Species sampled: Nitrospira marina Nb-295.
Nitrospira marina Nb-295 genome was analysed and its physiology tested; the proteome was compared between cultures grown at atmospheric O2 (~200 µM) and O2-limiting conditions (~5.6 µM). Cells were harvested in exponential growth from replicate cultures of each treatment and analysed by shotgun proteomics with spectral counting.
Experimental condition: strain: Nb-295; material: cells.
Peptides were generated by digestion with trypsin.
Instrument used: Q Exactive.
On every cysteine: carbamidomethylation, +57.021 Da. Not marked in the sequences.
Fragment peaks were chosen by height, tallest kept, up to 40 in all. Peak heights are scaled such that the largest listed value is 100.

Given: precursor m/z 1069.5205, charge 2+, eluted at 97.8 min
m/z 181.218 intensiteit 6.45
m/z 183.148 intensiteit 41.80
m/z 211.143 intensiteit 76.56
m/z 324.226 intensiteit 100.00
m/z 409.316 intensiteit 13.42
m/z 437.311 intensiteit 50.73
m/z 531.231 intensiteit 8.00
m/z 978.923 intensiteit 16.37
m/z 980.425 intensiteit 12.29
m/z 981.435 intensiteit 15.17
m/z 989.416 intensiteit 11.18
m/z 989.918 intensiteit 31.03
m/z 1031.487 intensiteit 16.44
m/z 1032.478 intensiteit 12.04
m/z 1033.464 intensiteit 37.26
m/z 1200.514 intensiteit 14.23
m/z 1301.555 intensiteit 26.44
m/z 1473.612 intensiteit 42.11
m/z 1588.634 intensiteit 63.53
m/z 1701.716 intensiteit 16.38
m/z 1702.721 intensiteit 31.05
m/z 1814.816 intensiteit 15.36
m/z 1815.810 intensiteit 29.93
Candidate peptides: {"IPILLDGDTGYGNFNNMQR": "90%"}
PTMs: none
Molecular formula: C93H144N26O30S
Theoretical neutral mass: 2137.0262 Da
Backbone bonds with an ion: 8 of 18
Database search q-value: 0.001
Protein match: phosphoenolpyruvate mutase (NIDE2903, D8PH66)
Residues whose order the peaks leave open: I1-P2, G7-D8, G10-Y11, G12-R19
Interpreted peaks:
m/z 181.218 intensiteit 6.45 <none>
m/z 183.148 intensiteit 41.80 <a2>
m/z 211.143 intensiteit 76.56 <b2>
m/z 324.226 intensiteit 100.00 <b3>
m/z 409.316 intensiteit 13.42 <a4>
m/z 437.311 intensiteit 50.73 <b4>
m/z 531.231 intensiteit 8.00 <y4-NH3>
m/z 978.923 intensiteit 16.37 <none>
m/z 980.425 intensiteit 12.29 <y8>
m/z 981.435 intensiteit 15.17 <y8 isotope>
m/z 989.416 intensiteit 11.18 <none>
m/z 989.918 intensiteit 31.03 <none>
m/z 1031.487 intensiteit 16.44 <none>
m/z 1032.478 intensiteit 12.04 <none>
m/z 1033.464 intensiteit 37.26 <none>
m/z 1200.514 intensiteit 14.23 <y10>
m/z 1301.555 intensiteit 26.44 <y11>
m/z 1473.612 intensiteit 42.11 <y13>
m/z 1588.634 intensiteit 63.53 <y14>
m/z 1701.716 intensiteit 16.38 <y15>
m/z 1702.721 intensiteit 31.05 <y15 isotope>
m/z 1814.816 intensiteit 15.36 <y16>
m/z 1815.810 intensiteit 29.93 <y16 isotope>